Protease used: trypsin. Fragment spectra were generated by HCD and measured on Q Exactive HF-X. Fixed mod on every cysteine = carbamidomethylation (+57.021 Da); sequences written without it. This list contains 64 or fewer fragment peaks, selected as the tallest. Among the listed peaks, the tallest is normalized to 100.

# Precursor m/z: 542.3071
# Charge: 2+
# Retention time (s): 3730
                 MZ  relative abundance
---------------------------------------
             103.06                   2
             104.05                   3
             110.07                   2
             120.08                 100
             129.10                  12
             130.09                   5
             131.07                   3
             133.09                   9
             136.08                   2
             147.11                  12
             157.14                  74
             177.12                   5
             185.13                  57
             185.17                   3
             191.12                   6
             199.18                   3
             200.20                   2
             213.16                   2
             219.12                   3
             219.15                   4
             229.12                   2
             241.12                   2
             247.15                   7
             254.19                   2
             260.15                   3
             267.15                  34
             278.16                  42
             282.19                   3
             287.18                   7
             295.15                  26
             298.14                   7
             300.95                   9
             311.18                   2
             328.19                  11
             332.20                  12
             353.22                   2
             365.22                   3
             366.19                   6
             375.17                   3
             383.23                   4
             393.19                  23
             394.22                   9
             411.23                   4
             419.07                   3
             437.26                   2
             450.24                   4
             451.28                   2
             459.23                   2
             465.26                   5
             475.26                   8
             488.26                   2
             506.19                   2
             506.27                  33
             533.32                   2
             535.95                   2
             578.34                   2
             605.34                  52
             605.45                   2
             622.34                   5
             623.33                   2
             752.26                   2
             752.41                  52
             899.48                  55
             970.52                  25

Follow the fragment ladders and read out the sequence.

Precursor record: m/z 542.3071 | charge 2+ | neutral mass 1082.600 Da.

y ladder (C-terminus first), start = water + proton (19.018):
y1 147.11: +128.09 = K
y2 278.16: +131.05 = M
y3 393.19: +115.03 = D
y4 506.27: +113.08 = L/I
y5 605.34: +99.07 = V
y6 752.41: +147.07 = F
y7 899.48: +147.07 = F
y8 970.52: +71.04 = A
End of the y ladder to MH+: 113.09 = L/I

b series (read from the N-terminus; start 1.007, a proton):
b2 185.13: +184.12 = tentatively A + L/I, order unknown
b3 332.20: +147.07 = F
b5 578.34: +246.14 = tentatively F + V, order unknown

The peptide assignment is LAFFVLDMK, for which the calculated mass is 1082.583 Da. The masses do not tell L from I, so that choice is not read from the ladders.

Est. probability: 0.99
What each peak is:
147.11  y1+
278.16  y2+
393.19  y3+
506.27  y4+
605.34  y5+
752.41  y6+
899.48  y7+
450.24  y7++
970.52  y8+
185.13  b2+
332.20  b3+
578.34  b5+
129.10  y1-H2O+
130.09  y1-NH3+
260.15  y2-H2O+
375.17  y3-H2O+
488.26  y4-H2O+
157.14  a2+
185.17  int. VL-CO
191.12  int. AF-CO
213.16  int. VL
219.12  int. AF
219.15  int. FV-CO
229.12  int. LD
247.15  int. FV
267.15  int. FF-CO
295.15  int. FF
328.19  int. VLD
366.19  int. AFF
459.23  int. VLDM
465.26  int. AFFV
475.26  int. FVLD
104.05  imm(M)
120.08  imm(F)